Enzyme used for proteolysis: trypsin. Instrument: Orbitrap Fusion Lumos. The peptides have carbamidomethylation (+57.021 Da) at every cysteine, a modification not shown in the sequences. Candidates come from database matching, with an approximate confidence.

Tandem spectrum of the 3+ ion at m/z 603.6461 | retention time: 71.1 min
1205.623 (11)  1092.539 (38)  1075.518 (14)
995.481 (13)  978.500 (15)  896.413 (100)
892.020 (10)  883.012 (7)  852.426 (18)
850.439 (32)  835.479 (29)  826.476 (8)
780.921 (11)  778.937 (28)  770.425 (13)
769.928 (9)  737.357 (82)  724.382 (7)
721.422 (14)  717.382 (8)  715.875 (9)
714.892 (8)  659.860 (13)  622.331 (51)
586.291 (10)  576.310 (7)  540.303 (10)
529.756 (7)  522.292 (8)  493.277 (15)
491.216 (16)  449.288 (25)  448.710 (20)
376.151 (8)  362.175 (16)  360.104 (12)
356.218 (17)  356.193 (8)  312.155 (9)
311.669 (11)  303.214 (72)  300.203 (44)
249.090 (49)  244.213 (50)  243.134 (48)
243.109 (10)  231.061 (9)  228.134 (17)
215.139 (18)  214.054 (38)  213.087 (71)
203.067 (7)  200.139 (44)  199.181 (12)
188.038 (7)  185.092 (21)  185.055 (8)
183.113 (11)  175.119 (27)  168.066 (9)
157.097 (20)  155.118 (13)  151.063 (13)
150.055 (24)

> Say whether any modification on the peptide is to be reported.
Yes; oxidation on M2.

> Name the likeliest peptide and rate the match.
1. TM(ox)LELINQLDGFDKR	99%

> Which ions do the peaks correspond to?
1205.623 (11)[y10]  1092.539 (38)[y9]  1075.518 (14)[y9-NH3]
995.481 (13)[unknown]  978.500 (15)[y8]  896.413 (100)[unknown]
892.020 (10)[unknown]  883.012 (7)[unknown]  852.426 (18)[unknown]
850.439 (32)[y7]  835.479 (29)[unknown]  826.476 (8)[unknown]
780.921 (11)[y13++]  778.937 (28)[unknown]  770.425 (13)[unknown]
769.928 (9)[unknown]  737.357 (82)[y6]  724.382 (7)[y12++]
721.422 (14)[unknown]  717.382 (8)[b6]  715.875 (9)[unknown]
714.892 (8)[unknown]  659.860 (13)[y11++]  622.331 (51)[y5]
586.291 (10)[b5-H2O]  576.310 (7)[unknown]  540.303 (10)[b5-CH4SO]
529.756 (7)[unknown]  522.292 (8)[unknown]  493.277 (15)[unknown]
491.216 (16)[b4]  449.288 (25)[unknown]  448.710 (20)[unknown]
376.151 (8)[unknown]  362.175 (16)[b3]  360.104 (12)[unknown]
356.218 (17)[int LEL]  356.193 (8)[int INQ]  312.155 (9)[unknown]
311.669 (11)[y5++]  303.214 (72)[y2]  300.203 (44)[unknown]
249.090 (49)[b2]  244.213 (50)[unknown]  243.134 (48)[unknown]
243.109 (10)[unknown]  231.061 (9)[unknown]  228.134 (17)[unknown]
215.139 (18)[unknown]  214.054 (38)[unknown]  213.087 (71)[unknown]
203.067 (7)[unknown]  200.139 (44)[unknown]  199.181 (12)[unknown]
188.038 (7)[unknown]  185.092 (21)[b2-CH4SO]  185.055 (8)[unknown]
183.113 (11)[unknown]  175.119 (27)[y1]  168.066 (9)[unknown]
157.097 (20)[unknown]  155.118 (13)[unknown]  151.063 (13)[unknown]
150.055 (24)[unknown]

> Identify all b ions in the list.
b2, b3, b4 and b6.

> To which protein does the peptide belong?
26s protease regulatory subunit (EHI_052050, C4M846), residues 282 to 296 (other genes whose proteins hold it: 1).

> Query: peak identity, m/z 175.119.
The signal at m/z 175.119 corresponds to y1, namely the last residue (R), charge 1+.